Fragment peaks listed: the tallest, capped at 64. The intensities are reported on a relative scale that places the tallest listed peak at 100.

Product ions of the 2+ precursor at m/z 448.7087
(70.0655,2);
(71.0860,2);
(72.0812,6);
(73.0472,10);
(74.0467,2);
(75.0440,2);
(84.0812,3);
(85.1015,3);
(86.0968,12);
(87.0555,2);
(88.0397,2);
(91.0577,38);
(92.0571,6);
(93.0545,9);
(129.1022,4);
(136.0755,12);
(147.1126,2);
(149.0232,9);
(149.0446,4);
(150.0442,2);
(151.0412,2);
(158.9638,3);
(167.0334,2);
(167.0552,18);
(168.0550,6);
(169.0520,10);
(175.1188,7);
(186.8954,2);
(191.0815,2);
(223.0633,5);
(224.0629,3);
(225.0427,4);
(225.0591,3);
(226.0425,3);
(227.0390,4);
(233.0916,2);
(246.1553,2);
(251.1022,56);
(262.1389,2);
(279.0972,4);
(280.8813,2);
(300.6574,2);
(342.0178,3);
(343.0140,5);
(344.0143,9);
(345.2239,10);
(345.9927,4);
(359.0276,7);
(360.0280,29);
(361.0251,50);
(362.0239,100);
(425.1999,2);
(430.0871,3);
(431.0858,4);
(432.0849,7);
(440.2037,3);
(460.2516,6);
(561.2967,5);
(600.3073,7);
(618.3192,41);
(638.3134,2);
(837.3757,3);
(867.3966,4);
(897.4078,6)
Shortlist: {"DYGTDVAR": 0.99}
PTMs: none | Calculated monoisotopic mass: 895.4036 Da | Error: -0.8 ppm | Explained intensity: 27% | Backbone bonds with an ion: 6 of 7 | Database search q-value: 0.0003 | Taxon: Nitrososphaera viennensis | Observed mass: 895.403 Da
Fragment assignments:
(70.0655,2) [n/a];
(71.0860,2) [n/a];
(72.0812,6) [Imm-V];
(73.0472,10) [n/a];
(74.0467,2) [n/a];
(75.0440,2) [n/a];
(84.0812,3) [n/a];
(85.1015,3) [n/a];
(86.0968,12) [n/a];
(87.0555,2) [n/a];
(88.0397,2) [a1];
(91.0577,38) [n/a];
(92.0571,6) [n/a];
(93.0545,9) [n/a];
(129.1022,4) [n/a];
(136.0755,12) [Imm-Y];
(147.1126,2) [n/a];
(149.0232,9) [n/a];
(149.0446,4) [n/a];
(150.0442,2) [n/a];
(151.0412,2) [n/a];
(158.9638,3) [n/a];
(167.0334,2) [n/a];
(167.0552,18) [n/a];
(168.0550,6) [n/a];
(169.0520,10) [n/a];
(175.1188,7) [y1];
(186.8954,2) [n/a];
(191.0815,2) [n/a];
(223.0633,5) [n/a];
(224.0629,3) [n/a];
(225.0427,4) [n/a];
(225.0591,3) [n/a];
(226.0425,3) [n/a];
(227.0390,4) [n/a];
(233.0916,2) [n/a];
(246.1553,2) [y2];
(251.1022,56) [a2];
(262.1389,2) [n/a];
(279.0972,4) [b2];
(280.8813,2) [n/a];
(300.6574,2) [y6-H2O^2];
(342.0178,3) [n/a];
(343.0140,5) [n/a];
(344.0143,9) [n/a];
(345.2239,10) [y3];
(345.9927,4) [n/a];
(359.0276,7) [n/a];
(360.0280,29) [n/a];
(361.0251,50) [n/a];
(362.0239,100) [n/a];
(425.1999,2) [n/a];
(430.0871,3) [n/a];
(431.0858,4) [n/a];
(432.0849,7) [n/a];
(440.2037,3) [n/a];
(460.2516,6) [y4];
(561.2967,5) [y5];
(600.3073,7) [y6-H2O];
(618.3192,41) [y6];
(638.3134,2) [n/a];
(837.3757,3) [n/a];
(867.3966,4) [n/a];
(897.4078,6) [n/a]

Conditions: Organism(s): Nitrososphaera viennensis EN76. The study characterises the membrane protein complexes of the ammonia-oxidizing archaeon Nitrososphaera viennensis to determine the subunit composition of the ammonia monooxygenase (AMO) complex. Membrane proteins from bioreactor-grown cells were separated by blue native PAGE, and gel bands were analysed by proteomics. The main AMO band was further resolved by SDS-Tricine-PAGE, and an AmoC band was digested with trypsin, chymotrypsin or GluC to distinguish AmoC homologs. Sample details: strain: EN76; material: membrane fraction; medium: freshwater medium with ammonium chloride and pyruvate; setting: continuous bioreactor culture; extract: n-dodecyl-beta-D-maltoside solubilised membrane proteins, gel bands. Cleavage enzyme: trypsin. Measured on Q Exactive HF. Processing: isotope clusters collapsed and converted to charge 1; other peaks left as measured.